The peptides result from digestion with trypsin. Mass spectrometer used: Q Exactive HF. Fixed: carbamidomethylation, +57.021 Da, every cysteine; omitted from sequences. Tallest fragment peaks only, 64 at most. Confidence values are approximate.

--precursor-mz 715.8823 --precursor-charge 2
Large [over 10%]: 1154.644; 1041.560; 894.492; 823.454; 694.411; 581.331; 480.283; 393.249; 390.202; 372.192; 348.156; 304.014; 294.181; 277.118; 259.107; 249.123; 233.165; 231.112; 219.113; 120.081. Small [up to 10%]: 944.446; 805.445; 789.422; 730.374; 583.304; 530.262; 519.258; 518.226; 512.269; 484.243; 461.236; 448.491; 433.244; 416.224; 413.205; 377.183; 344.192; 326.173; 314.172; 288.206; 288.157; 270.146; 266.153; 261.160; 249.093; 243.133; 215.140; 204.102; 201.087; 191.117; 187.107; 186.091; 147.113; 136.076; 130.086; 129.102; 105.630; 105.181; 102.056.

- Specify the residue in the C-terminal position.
  K (lysine).

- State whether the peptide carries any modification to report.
  No modifications to list.

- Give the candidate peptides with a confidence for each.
  EFLFAEITSVFK
Reliability: firm, 99%
Other candidates: none in contention

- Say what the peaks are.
  a2: 249.123
b2: 277.118
imm(F): 120.081
y8: 894.492
y9: 1041.560
y7: 823.454
y2: 294.181
y5: 581.331
y6: 694.411
b3-H2O: 372.192
b2-H2O: 259.107
FL-CO internal: 233.165
y4: 480.283
y10: 1154.644
b3: 390.202
FA internal: 219.113
FAE internal: 348.156
y3: 393.249
FL internal: 261.160
y1-H2O: 129.102
b4-H2O: 519.258
y1: 147.113
FA-CO internal: 191.117
LFAE internal: 461.236
AE internal: 201.087
y1-NH3: 130.086
AEI internal: 314.172
TSV-H2O internal: 270.146
IT internal: 215.140
y7-H2O: 805.445
EI internal: 243.133
TSV internal: 288.157
a1: 102.056
SV internal: 187.107

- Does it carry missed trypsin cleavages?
  Zero missed sites.

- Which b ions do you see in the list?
  b2 and b3.

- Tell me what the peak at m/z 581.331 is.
  The ion observed at m/z 581.331 is y5. It represents the last 5 residues (TSVFK), charge 1+.

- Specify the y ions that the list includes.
  y1, y2, y3, y4, y5, y6, y7, y8, y9 and y10.